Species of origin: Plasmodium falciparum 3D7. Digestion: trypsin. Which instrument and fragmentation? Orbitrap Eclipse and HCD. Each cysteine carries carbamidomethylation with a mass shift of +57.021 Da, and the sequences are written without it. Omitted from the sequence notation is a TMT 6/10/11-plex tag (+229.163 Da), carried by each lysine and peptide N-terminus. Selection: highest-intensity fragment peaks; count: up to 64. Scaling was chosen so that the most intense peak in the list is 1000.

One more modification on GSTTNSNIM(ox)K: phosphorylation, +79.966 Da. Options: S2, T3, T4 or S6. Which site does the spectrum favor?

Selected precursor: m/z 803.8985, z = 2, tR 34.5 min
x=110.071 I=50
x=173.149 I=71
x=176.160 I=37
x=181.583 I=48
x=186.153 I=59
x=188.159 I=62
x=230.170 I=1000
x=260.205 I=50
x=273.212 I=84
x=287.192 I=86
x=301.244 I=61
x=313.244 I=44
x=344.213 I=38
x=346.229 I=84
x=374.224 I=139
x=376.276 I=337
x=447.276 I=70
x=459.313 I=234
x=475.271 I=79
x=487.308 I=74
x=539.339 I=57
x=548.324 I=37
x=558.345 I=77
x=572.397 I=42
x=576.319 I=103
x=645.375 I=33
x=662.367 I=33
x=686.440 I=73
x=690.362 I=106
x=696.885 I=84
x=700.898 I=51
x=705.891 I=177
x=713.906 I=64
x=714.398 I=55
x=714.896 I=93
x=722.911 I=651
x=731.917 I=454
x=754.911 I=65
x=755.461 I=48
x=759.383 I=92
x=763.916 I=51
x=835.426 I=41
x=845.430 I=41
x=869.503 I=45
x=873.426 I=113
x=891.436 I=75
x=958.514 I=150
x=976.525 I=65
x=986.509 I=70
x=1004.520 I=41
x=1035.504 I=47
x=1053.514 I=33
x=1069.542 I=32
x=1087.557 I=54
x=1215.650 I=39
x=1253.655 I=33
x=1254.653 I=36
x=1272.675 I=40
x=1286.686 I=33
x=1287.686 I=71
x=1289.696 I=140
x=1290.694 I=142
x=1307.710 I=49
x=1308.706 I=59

The ions b4 at 576.319 and b5 at 690.362 fit S6 and not T4. S6 fits b3 at 475.271, b4 at 576.319 and b5 at 690.362; the alternative, T3, fails to. Judged by b2 at 374.224, b4 at 576.319 and b5 at 690.362, the fit is to S6 and not to S2. The modified site is S6, giving GSTTNS(ph)NIM(ox)K.

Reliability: 0.99
Annotation:
m/z 376.28: y1
m/z 287.19: b1
m/z 374.22: b2
m/z 475.27: b3
m/z 576.32: b4
m/z 690.36: b5
m/z 459.31: y2-CH4SO
m/z 572.40: y3-CH4SO
m/z 686.44: y4-CH4SO
m/z 759.38: b6-H3PO4
m/z 873.43: b7-H3PO4
m/z 986.51: b8-H3PO4
m/z 346.23: a2
m/z 447.28: a3
m/z 548.32: a4
m/z 662.37: a5
m/z 754.91: p-H3PO4++
m/z 230.17: whole tag